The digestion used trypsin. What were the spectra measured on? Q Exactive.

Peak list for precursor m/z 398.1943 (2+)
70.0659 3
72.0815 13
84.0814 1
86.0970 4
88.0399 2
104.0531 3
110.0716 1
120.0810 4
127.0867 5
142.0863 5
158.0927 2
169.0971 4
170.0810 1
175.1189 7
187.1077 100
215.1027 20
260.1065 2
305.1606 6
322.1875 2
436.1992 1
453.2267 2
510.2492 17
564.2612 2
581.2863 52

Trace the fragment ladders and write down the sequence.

A neutral mass of 794.374 Da follows from the precursor at m/z 398.1943 with charge 2+.

y series (read from the C-terminus; start 19.018, water plus a proton):
y1 175.1189: +156.1011 = R
y2 322.1875: +147.0686 = F
y3 453.2267: +131.0392 = M
y4 510.2492: +57.0225 = G
y5 581.2863: +71.0371 = A
Taking the last y ion from MH+ leaves 214.10 = a gap that fits D + V (order open)

What the steps support is [214.10]AGMFR; they leave the rest open.

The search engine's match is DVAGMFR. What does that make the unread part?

The gap of 214.10 is DV, calculated 214.095.
Calculated mass 794.375 Da; observed 794.374 Da.

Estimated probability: 99%
Matched peaks: imm(V) = 72.0815 | a1 = 88.0399 | imm(M) = 104.0531 | imm(F) = 120.0810 | y1-NH3 = 158.0927 | y1 = 175.1189 | a2 = 187.1077 | b2 = 215.1027 | int AGM = 260.1065 | y2-NH3 = 305.1606 | y2 = 322.1875 | y3-NH3 = 436.1992 | y3 = 453.2267 | y4 = 510.2492 | y5-NH3 = 564.2612 | y5 = 581.2863